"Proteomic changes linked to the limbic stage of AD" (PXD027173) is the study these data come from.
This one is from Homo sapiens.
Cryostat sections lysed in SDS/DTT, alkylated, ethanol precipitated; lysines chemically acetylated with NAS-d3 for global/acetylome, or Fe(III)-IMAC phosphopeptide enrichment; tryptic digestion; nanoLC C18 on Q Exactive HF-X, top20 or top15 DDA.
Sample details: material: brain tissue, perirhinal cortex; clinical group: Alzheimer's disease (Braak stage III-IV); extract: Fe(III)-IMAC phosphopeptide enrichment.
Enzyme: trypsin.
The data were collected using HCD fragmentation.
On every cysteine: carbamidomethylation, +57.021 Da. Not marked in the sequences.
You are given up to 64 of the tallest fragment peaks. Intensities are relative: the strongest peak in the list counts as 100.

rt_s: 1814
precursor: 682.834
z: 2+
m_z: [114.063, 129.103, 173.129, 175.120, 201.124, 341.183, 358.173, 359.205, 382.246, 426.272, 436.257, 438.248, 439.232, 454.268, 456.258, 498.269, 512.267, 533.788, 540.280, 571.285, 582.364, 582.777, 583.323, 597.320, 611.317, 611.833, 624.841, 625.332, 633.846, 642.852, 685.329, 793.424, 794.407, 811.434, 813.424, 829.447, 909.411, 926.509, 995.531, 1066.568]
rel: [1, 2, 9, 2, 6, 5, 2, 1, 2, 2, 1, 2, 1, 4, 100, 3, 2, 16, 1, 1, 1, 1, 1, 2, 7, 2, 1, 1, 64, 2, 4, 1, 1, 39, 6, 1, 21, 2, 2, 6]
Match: TVAS[Phospho]IKNDPPSR
Probability correct: 99%
Calculated mass: 1363.6497 Da | Cleavages seen: 8 of 11 | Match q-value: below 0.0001 | Order not fixed by the main ion series: T1-V2, A3-S4, P10-S11
Fragment ions: 175.120 y1 +R, 359.205 y3 +PS, 456.258 y4 +P, 571.285 y5 +D, 685.329 y6 +N, 813.424 y7 +K, 926.509 y8 +I, 582.777 y10 2+ +AS[Phospho], 201.124 b2 +TV, 909.411 b8, 438.248 y4-H2O, 439.232 y4-NH3, 995.531 y9-H3PO4, 498.269 y9-H3PO4 2+, 1066.568 y10-H3PO4, 533.788 y10-H3PO4 2+, 583.323 y11-H3PO4 2+, 341.183 b4-H3PO4, 454.268 b5-H3PO4, 582.364 b6-H3PO4, 811.434 b8-H3PO4, 173.129 a2, 633.846 parent-H3PO4 2+, 358.173 internal KND